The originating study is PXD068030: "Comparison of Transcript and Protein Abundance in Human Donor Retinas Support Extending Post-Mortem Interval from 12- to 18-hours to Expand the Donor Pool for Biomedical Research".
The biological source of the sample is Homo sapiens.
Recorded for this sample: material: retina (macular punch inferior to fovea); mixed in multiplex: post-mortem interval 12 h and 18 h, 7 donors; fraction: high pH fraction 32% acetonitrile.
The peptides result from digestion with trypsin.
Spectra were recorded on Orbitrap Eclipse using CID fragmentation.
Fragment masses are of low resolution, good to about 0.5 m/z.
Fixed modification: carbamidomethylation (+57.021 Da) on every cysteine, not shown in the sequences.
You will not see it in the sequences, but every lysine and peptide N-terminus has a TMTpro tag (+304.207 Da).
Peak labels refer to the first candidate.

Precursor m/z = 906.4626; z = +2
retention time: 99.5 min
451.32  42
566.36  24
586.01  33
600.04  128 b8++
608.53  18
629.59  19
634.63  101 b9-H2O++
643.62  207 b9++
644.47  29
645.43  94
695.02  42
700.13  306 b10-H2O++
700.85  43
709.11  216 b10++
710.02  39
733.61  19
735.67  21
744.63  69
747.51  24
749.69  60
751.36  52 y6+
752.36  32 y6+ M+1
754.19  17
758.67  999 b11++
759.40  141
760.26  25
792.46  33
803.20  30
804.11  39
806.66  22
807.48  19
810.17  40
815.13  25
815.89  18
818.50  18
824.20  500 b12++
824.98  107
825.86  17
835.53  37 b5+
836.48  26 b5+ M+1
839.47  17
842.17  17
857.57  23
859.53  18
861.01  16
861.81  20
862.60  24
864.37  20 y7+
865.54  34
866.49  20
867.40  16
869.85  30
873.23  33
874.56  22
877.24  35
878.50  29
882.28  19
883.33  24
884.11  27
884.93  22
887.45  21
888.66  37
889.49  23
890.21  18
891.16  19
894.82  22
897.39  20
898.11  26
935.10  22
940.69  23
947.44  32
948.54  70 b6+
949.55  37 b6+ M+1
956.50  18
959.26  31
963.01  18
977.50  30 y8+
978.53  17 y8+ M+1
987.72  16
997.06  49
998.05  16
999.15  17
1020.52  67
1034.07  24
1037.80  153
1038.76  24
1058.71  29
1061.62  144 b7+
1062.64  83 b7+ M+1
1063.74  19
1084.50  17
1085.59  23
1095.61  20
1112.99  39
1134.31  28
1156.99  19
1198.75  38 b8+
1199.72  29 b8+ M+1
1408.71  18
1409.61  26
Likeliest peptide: VAACELLHSMVMF
Conf.: confident
Not ruled out: nothing close
Elemental formula: C74[13C]7H131N17[15N]2O21S3
Share of listed intensity explained: 55%
Backbone bonds with an ion: 8 of 12
Species: Homo sapiens
Observed mass: 1810.911 Da
Peptide ends: one end was not made by the enzyme